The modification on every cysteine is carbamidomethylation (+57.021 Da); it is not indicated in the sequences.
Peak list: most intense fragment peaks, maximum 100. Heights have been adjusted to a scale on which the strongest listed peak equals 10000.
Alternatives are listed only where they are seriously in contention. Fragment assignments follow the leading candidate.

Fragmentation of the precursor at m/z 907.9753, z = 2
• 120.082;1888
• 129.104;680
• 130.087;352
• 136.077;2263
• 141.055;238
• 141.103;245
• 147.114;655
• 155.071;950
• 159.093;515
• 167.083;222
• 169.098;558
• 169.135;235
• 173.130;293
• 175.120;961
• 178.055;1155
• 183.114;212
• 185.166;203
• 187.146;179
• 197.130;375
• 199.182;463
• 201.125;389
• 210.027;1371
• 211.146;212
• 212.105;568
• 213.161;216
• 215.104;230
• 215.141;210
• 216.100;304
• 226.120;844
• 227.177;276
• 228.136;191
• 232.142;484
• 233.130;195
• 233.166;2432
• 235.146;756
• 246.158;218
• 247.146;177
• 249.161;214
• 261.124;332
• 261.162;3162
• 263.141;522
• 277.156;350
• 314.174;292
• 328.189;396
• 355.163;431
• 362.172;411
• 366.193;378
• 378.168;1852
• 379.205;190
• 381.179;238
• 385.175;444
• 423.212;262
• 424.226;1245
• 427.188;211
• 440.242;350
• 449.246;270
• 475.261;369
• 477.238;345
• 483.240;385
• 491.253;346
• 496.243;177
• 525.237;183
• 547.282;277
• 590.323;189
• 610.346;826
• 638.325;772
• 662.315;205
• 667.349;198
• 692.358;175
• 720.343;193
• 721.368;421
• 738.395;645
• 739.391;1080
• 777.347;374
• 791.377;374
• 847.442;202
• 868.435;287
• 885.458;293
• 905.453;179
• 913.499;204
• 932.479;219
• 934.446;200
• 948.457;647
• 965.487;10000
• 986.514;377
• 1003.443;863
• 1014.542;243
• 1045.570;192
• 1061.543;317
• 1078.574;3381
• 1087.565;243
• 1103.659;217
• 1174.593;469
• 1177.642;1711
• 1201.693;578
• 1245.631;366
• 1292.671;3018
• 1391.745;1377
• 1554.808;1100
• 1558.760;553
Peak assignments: y1+ +R (175.120), y2+ +A (246.158), y4+ +GH (440.242), y6+ +AV (610.346), y7+ +E (739.391), y8+ +E (868.435), y9+ +P (965.487), y10+ +L (1078.574), y11+ +V (1177.642), y12+ +D (1292.671), y13+ +V (1391.745), y14+ +Y (1554.808), b2+ +FI (261.162), b3+ +Y (424.226), b5+ +VD (638.325), y3-NH3+ (366.193), y4-NH3+ (423.212), y9-NH3+ (948.457), y10-NH3+ (1061.543), a2+ (233.166), int(VL-CO) (185.166), int(LP) (211.146), int(VL) (213.161), int(VD) (215.104), int(AVG) (228.136), int(YV-CO) (235.146), int(IY-CO) (249.161), int(YV) (263.141), int(IY) (277.156), int(VDV) (314.174), int(DVL) (328.189), int(YVD) (378.168), int(PEEA) (427.188), int(YVDV) (477.238), int(IYVD) (491.253), Imm-F (120.082), Imm-Y (136.077)
Sequence: FIYVDVLPEEAVGHAR
Probability: 0.99
Other candidates: none close
Modified residues: none; Chemical formula: C84H127N21O24; Theoretical neutral mass: 1813.9363 Da; Error: -0.1 ppm; Bonds covered: 12 of 15; Protein: SAM and SH3 domain-containing protein 3 (SASH3, O75995); Residues: 226-241; Organism: Homo sapiens; Measured neutral mass: 1813.936 Da; Order not shown by the fragments: F1-I2, A11-V12, G13-H14

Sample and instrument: Organism of origin: Homo sapiens. Protease used: trypsin. Instrument of acquisition: Q Exactive. Fragment peaks have been charge-reduced to 1+ wherever their charge could be determined.